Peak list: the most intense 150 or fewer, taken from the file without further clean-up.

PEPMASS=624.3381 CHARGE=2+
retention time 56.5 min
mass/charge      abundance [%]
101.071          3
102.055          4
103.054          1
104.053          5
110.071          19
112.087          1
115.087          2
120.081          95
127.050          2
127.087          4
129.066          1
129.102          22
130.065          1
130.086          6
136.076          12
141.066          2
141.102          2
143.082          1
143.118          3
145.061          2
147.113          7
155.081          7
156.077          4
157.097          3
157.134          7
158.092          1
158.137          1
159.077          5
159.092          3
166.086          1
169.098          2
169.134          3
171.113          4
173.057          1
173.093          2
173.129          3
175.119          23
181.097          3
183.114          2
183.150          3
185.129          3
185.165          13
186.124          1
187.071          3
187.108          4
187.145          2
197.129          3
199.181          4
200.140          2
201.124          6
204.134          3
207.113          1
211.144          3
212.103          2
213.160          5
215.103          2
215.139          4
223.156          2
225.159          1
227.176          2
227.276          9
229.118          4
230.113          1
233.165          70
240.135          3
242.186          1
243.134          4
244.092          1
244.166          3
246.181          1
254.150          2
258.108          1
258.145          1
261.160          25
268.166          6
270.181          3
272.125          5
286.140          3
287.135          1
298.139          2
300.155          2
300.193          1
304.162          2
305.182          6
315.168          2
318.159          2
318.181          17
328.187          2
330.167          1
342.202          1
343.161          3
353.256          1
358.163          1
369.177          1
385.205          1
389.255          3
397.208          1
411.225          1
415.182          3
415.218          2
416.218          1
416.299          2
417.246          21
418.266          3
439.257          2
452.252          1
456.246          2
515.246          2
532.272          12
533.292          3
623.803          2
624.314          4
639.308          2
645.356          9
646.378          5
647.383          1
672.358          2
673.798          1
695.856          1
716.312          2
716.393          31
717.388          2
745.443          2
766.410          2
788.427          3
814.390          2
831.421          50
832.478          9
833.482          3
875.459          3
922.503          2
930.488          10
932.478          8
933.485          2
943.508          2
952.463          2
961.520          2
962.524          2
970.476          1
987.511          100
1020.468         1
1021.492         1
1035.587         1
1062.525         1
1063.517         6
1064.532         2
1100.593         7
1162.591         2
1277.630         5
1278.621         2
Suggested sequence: FLGVDAIDLER, secure
Calculated monoisotopic mass: 1246.6558 Da | Precursor mass error: +4.7 ppm | Explained intensity: 66% | Bonds covered: 10 of 10 | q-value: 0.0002 | Observed mass: 1246.662 Da | Order not fixed by the main ion series: none
Peaks accounted for: 175.119 y1, 304.162 y2, 645.356 y5, 930.488 y8, 987.511 y9, 1100.593 y10, 261.160 b2, 318.181 b3, 417.246 b4, 532.272 b5, 716.393 b7, 831.421 b8, 158.092 y1-NH3, 287.135 y2-NH3, 515.246 y4-NH3, 814.390 y7-NH3, 970.476 y9-NH3, 233.165 a2, 389.255 a4, 129.102 internal GV-CO, 143.118 internal LG-CO, 157.097 internal GV, 157.134 internal AI-CO, 159.077 internal DA-CO, 171.113 internal LG, 185.129 internal AI, 187.071 internal DA, 187.108 internal VD-CO, 201.124 internal ID-CO, 215.103 internal VD, 215.139 internal LE-CO, 229.118 internal ID, 243.134 internal LE, 270.181 internal LGV, 272.125 internal GVD, 286.140 internal VDA, 300.155 internal DAI, 342.202 internal IDL, 343.161 internal GVDA, 358.163 internal DLE, 385.205 internal LGVD, 415.182 internal DAID, 102.055 E immonium, 112.087 R-NH3 immonium, 120.081 F immonium, 158.137 internal AI-CO+i

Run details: Proteolysis was carried out with trypsin. Ions fragmented via HCD.